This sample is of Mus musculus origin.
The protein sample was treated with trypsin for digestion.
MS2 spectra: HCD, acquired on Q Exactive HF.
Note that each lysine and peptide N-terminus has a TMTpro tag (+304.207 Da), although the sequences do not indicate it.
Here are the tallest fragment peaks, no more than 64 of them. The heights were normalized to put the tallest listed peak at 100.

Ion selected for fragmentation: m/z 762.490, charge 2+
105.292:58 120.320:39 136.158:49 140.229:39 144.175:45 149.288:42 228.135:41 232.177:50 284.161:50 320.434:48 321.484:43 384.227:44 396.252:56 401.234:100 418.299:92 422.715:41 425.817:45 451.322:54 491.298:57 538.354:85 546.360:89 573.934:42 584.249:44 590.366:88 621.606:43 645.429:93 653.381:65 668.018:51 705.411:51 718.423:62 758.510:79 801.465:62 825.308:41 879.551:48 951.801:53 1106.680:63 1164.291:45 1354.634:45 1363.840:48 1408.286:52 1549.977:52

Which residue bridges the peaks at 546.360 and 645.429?
Difference 99.069, in line with valine (V) (residue mass 99.068).

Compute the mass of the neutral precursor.
Mass (neutral) 1522.965 Da, computed as (m/z − 1.00728) × 2.

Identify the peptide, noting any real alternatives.
* LQVLIDSK (99%)

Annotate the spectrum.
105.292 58 unassigned
120.320 39 unassigned
136.158 49 unassigned
140.229 39 unassigned
144.175 45 unassigned
149.288 42 unassigned
228.135 41 unassigned
232.177 50 unassigned
284.161 50 unassigned
320.434 48 unassigned
321.484 43 unassigned
384.227 44 unassigned
396.252 56 unassigned
401.234 100 unassigned
418.299 92 b1
422.715 41 unassigned
425.817 45 unassigned
451.322 54 y1
491.298 57 unassigned
538.354 85 y2
546.360 89 b2
573.934 42 unassigned
584.249 44 unassigned
590.366 88 unassigned
621.606 43 unassigned
645.429 93 b3
653.381 65 y3
668.018 51 unassigned
705.411 51 unassigned
718.423 62 unassigned
758.510 79 b4
801.465 62 unassigned
825.308 41 unassigned
879.551 48 y5
951.801 53 unassigned
1106.680 63 y7
1164.291 45 unassigned
1354.634 45 unassigned
1363.840 48 unassigned
1408.286 52 unassigned
1549.977 52 unassigned

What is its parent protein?
U3 small nucleolar RNA-associated protein 6 homolog (Utp6, Q8VCY6), residues 411 to 418.